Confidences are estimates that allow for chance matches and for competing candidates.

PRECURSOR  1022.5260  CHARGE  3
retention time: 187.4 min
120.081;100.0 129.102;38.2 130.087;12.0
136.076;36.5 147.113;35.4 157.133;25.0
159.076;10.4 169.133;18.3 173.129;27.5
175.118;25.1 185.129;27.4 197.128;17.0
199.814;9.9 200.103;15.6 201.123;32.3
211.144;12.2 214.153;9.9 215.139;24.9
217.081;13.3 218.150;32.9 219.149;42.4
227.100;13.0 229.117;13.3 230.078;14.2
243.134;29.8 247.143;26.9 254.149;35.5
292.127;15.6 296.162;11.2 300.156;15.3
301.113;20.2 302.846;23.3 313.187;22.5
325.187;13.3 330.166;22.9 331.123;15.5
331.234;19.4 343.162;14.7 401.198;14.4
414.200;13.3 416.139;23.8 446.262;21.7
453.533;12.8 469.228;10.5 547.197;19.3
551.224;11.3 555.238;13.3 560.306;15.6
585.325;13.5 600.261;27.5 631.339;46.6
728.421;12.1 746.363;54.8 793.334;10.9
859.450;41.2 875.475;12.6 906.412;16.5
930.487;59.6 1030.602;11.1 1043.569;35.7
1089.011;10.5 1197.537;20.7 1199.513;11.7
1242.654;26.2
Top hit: FVSETNDIYGALASLELAQLAIDANDLAK
Est. probability: 99%
Modified residues: none; Monoisotopic mass: 3064.5605 Da; Bond coverage: 15 of 28; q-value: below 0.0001; From protein: Ancillary SecYEG translocon subunit (PMI1843, B4EZT1); Taxon: Proteus mirabilis
Peak identities:
ion	m/z
Imm-F	120.08
y9	930.49
y7	746.36
y6	631.34
a2	219.15
y8	859.45
y1-H2O	129.10
Imm-Y	136.08
y10	1043.57
y1	147.11
y2	218.15
y2-NH3	201.12
int(LE)	243.13
int(AL)	185.13
b2	247.14
y12	1242.65
int(AL-CO)	157.13
int(LE-CO)	215.14
int(DAND)	416.14
int(SLE)	330.17
int(LAQ)	313.19
y4	446.26
b11	1197.54
int(DAN)	301.11
y3	331.23
b8	906.41
int(AQ)	200.10
y5	560.31
int(YGA)	292.13
int(TND)	331.12
int(AID)	300.16
int(NDI)	343.16
int(ND)	230.08
int(IDAN)	414.20
int(SE)	217.08
int(DI)	229.12
y1-NH3	130.09
b7	793.33
int(AS)	159.08

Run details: Species in the dataset: Candida albicans and Proteus mirabilis HI4320. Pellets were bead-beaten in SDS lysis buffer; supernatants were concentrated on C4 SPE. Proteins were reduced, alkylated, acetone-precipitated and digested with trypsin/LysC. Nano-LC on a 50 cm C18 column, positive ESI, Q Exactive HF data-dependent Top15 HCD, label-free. Recorded for this sample: strain: HI4320; medium: KBM cell culture medium; treatment: none (unconditioned medium); time: 5 h. The sample was digested using trypsin. Tandem mass spectra were obtained on Q Exactive HF.